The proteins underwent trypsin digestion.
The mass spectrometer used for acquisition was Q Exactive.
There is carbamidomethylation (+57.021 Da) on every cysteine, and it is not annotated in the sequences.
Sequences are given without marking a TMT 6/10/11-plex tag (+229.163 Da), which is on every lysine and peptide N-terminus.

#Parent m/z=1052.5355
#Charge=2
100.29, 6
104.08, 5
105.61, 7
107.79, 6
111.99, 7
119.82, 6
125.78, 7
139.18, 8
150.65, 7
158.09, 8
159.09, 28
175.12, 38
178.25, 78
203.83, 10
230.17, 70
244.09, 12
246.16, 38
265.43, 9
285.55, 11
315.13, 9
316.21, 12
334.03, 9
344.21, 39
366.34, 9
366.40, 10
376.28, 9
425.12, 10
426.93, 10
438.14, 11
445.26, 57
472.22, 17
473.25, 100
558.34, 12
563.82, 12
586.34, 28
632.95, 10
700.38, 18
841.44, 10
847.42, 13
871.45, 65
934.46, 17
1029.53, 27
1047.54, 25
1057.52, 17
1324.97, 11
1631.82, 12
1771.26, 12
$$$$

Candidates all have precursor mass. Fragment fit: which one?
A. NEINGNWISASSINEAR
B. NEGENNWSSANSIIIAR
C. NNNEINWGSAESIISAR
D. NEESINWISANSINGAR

Candidate A: NEINGNWISASSINEAR.

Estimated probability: 99%
Peaks accounted for:
175.12: y1
246.16: y2
847.42: y8
934.46: y9
1047.54: y10
1631.82: y15
344.21: b1
473.25: b2
586.34: b3
700.38: b4
871.45: b6
1057.52: b7
158.09: y1-NH3
472.22: y4-NH3
1029.53: y10-H2O
445.26: a2
558.34: a3
244.09: int(NE)
315.13: int(NEA)
159.09: Imm-W
230.17: cleaved tag